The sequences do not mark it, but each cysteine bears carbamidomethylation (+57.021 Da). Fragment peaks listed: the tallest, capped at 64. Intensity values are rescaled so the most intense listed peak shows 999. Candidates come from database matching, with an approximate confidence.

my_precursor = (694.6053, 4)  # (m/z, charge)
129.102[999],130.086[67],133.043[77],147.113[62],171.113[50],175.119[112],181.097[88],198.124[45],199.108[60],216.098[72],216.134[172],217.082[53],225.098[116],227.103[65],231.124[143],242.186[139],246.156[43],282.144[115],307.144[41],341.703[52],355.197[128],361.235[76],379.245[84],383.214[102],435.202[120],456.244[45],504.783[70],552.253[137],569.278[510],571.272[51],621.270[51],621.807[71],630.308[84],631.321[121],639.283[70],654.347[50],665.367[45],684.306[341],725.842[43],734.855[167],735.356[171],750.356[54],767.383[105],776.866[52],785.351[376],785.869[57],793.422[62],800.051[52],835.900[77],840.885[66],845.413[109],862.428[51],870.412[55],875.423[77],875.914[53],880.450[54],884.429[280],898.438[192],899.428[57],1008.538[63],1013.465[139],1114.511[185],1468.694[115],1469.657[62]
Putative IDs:
1) LKHSQAQSKPTTPEKTDLTN[+0.9840]GEHAR (firm)
Modified residues: deamidation on N20
Molecular formula: C116H191N37O42
Calculated monoisotopic mass: 2774.3947 Da
Share of listed intensity explained: 63%
Protein match: Brefeldin A-inhibited guanine nucleotide-exchange protein 2 (ARFGEF2, Q9Y6D5)
Location: 233-257
Measured neutral mass: 2774.392 Da
Matched peaks:
m/z 171.113: PT-CO internal
m/z 175.119: y1
m/z 181.097: PT-H2O internal
m/z 198.124: SK-H2O internal
m/z 199.108: PT internal
m/z 216.098: SQ internal
m/z 216.134: SK internal
m/z 217.082: TD internal
m/z 225.098: HS internal
m/z 227.103: PE internal
m/z 242.186: b2
m/z 246.156: y2
m/z 355.197: PEK internal
m/z 361.235: b3-H2O
m/z 379.245: b3
m/z 383.214: y3
m/z 456.244: TPEK internal
m/z 504.783: b9^2
m/z 552.253: y5-NH3
m/z 569.278: y5
m/z 571.272: PEKTD internal
m/z 621.807: y11^2
m/z 654.347: PTTPEK internal
m/z 665.367: b6
m/z 684.306: y6
m/z 734.855: y13^2
m/z 735.356: y13^2 isotope
m/z 776.866: y14-NH3^2
m/z 785.351: y7
m/z 835.900: y15^2
m/z 845.413: y23^3
m/z 875.423: y16-H2O^2
m/z 875.914: y16-NH3^2
m/z 884.429: y16^2
m/z 898.438: y8
m/z 1013.465: y9
m/z 1114.511: y10
m/z 1468.694: y13

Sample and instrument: The sample was prepared from Homo sapiens. Experimental condition: clinical group: histologically normal; time: fetal; material: liver; extract: basic reversed-phase peptide fractionation; method: basic reversed-phase fractionation, LTQ Orbitrap Elite; fraction: 14. The protease here was trypsin. Fragmentation technique: HCD.